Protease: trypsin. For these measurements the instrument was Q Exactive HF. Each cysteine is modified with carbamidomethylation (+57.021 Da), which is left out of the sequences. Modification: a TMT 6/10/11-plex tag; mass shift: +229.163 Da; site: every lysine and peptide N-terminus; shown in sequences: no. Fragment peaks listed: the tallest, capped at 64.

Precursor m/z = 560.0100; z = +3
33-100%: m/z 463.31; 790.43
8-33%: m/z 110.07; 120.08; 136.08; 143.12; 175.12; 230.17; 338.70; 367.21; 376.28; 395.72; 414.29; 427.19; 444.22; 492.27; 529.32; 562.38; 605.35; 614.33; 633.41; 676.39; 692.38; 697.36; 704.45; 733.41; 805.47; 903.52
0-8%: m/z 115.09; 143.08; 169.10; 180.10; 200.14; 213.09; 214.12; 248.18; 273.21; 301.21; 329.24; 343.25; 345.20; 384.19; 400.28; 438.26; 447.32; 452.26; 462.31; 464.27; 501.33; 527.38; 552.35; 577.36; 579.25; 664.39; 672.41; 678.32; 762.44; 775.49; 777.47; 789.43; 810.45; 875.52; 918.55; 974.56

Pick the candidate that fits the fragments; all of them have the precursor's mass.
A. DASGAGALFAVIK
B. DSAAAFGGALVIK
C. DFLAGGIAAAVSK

Answer: C

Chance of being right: 0.90
Matched peaks:
- y1 +K, 376.28
- y2 +S, 463.31
- y3 +V, 562.38
- y4 +A, 633.41
- y5 +A, 704.45
- y6 +A, 775.49
- b1 +D, 345.20
- b2 +F, 492.27
- b3 +L, 605.35
- b4 +A, 676.39
- b5 +G, 733.41
- b6 +G, 790.43
- b7 +I, 903.52
- b8 +A, 974.56
- a2, 464.27
- a3, 577.36
- a6, 762.44
- a7, 875.52
- int(AA-CO), 115.09
- int(AA), 143.08
- int(AAA), 214.12
- immonium F, 120.08
- tag ion, 230.17